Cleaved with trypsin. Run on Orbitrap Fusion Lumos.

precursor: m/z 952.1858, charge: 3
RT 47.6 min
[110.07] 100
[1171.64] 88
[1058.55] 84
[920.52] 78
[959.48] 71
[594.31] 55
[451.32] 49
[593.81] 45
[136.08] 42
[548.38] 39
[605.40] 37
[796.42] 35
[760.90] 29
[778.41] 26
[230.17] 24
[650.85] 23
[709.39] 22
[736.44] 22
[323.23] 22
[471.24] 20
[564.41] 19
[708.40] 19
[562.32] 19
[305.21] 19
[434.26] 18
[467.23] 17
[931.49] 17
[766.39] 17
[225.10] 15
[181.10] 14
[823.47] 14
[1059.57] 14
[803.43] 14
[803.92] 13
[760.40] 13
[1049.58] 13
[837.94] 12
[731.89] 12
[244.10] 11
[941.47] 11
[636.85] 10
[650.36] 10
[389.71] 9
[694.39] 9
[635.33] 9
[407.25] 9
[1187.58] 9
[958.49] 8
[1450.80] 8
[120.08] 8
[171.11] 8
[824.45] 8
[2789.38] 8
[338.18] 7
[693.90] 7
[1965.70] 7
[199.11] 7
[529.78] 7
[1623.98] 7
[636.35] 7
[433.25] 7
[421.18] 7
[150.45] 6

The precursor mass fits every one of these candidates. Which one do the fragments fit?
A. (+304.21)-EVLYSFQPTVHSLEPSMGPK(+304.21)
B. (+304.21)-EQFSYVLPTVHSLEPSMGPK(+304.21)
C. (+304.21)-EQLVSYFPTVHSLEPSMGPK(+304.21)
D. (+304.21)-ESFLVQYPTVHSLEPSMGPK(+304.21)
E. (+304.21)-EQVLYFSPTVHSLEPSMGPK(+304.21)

B: (+304.21)-EQFSYVLPTVHSLEPSMGPK(+304.21). Series b and y, matched ions: 10 for A, 15 for B, 11 for C, 10 for D and 11 for E.

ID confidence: 0.99
Identified fragments:
y1	451.32
y2	548.38
y3	605.40
y4	736.44
y5	823.47
y6	920.52
y7	1049.58
b1	434.26
b2	562.32
b3	709.39
b4	796.42
b5	959.48
b6	1058.55
b7	1171.64
b11²⁺	803.43
b4-H2O	778.41
b5-H2O	941.47
b10-H2O	1450.80
a5	931.49
int(PT-CO)	171.11
int(PT-H2O)	181.10
int(PT)	199.11
int(HS)	225.10
int(HSLE)	467.23
immonium H	110.07
immonium F	120.08
immonium Y	136.08
cleaved tag	305.21